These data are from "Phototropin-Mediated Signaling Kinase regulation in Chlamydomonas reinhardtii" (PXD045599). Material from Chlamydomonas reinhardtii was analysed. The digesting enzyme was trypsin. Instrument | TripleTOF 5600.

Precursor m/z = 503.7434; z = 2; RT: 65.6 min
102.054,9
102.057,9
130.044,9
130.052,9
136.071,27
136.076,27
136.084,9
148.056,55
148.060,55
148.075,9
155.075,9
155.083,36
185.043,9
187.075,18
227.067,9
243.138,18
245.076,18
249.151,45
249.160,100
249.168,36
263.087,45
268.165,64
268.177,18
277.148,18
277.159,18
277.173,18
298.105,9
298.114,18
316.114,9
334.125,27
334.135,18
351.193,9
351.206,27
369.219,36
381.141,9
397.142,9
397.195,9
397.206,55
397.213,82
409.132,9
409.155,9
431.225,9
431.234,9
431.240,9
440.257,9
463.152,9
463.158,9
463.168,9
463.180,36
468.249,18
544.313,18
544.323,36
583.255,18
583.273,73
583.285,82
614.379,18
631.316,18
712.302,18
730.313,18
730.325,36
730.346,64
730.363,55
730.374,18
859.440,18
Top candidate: YIPGLEADE
Match confidence: very high, 99%
Chemical formula: C45H67N9O17; Theoretical neutral mass: 1005.4655 Da; Explained intensity: 34%; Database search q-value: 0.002; Taxon: Chlamydomonas reinhardtii; Precursor neutral mass: 1005.472 Da
What each peak is:
102.054,9 [imm. E]
102.057,9 [?]
130.044,9 [?]
130.052,9 [y1-H2O+]
136.071,27 [?]
136.076,27 [imm. Y]
136.084,9 [?]
148.056,55 [?]
148.060,55 [y1+]
148.075,9 [?]
155.075,9 [?]
155.083,36 [?]
185.043,9 [?]
187.075,18 [?]
227.067,9 [?]
243.138,18 [?]
245.076,18 [y2-H2O+]
249.151,45 [?]
249.160,100 [a2+]
249.168,36 [?]
263.087,45 [y2+]
268.165,64 [int IPG]
268.177,18 [?]
277.148,18 [?]
277.159,18 [?]
277.173,18 [?]
298.105,9 [?]
298.114,18 [?]
316.114,9 [y3-H2O+]
334.125,27 [y3+]
334.135,18 [?]
351.193,9 [?]
351.206,27 [?]
369.219,36 [?]
381.141,9 [?]
397.142,9 [?]
397.195,9 [?]
397.206,55 [int PGLE]
397.213,82 [?]
409.132,9 [?]
409.155,9 [?]
431.225,9 [b4+]
431.234,9 [?]
431.240,9 [?]
440.257,9 [?]
463.152,9 [?]
463.158,9 [?]
463.168,9 [y4+]
463.180,36 [?]
468.249,18 [?]
544.313,18 [b5+]
544.323,36 [?]
583.255,18 [?]
583.273,73 [int PGLEAD]
583.285,82 [?]
614.379,18 [?]
631.316,18 [?]
712.302,18 [?]
730.313,18 [?]
730.325,36 [y7+]
730.346,64 [?]
730.363,55 [?]
730.374,18 [?]
859.440,18 [?]